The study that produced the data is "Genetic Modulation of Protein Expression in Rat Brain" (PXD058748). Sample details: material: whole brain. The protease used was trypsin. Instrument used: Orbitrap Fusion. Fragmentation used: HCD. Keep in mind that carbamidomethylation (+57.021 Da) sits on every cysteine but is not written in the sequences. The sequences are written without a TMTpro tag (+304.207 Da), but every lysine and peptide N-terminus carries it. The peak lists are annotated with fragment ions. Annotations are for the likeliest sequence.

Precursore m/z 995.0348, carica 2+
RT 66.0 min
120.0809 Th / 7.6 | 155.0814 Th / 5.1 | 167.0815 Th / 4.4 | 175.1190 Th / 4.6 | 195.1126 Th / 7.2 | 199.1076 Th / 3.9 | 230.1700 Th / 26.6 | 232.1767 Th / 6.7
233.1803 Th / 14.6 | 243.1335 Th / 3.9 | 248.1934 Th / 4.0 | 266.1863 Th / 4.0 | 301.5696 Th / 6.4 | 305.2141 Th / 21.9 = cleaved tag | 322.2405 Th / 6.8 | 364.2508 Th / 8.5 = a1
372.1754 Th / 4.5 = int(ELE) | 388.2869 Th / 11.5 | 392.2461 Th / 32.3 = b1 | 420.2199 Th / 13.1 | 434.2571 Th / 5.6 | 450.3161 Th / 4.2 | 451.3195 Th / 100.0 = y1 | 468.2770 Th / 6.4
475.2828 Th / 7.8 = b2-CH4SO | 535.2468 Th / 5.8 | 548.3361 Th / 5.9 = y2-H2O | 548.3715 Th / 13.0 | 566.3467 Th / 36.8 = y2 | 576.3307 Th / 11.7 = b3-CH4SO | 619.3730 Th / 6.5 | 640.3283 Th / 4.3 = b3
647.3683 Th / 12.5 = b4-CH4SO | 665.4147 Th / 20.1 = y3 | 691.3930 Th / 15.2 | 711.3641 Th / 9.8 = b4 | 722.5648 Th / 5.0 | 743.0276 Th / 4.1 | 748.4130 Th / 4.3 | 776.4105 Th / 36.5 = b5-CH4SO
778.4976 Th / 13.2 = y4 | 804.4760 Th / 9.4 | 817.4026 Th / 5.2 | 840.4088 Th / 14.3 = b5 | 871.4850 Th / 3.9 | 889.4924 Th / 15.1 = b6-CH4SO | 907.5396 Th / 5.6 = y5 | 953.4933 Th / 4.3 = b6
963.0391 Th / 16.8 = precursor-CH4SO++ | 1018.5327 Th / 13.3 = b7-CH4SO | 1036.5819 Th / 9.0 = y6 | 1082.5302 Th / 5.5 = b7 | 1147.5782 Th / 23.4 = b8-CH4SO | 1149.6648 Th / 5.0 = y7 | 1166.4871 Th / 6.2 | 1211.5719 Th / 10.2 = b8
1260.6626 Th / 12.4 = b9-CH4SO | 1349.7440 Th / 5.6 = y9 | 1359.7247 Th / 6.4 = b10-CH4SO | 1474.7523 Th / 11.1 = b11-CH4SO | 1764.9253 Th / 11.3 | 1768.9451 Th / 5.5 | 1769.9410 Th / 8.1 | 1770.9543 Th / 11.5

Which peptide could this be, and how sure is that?
SM[Oxidation]TAELEELVDK [99%]

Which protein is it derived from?
Isoform 2 of SH3 and multiple ankyrin repeat domains protein 2 (Shank2, Q9QX74-2), residues 373 to 384 (not unique: other genes encoding it, 3).

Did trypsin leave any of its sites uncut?
Count: 0.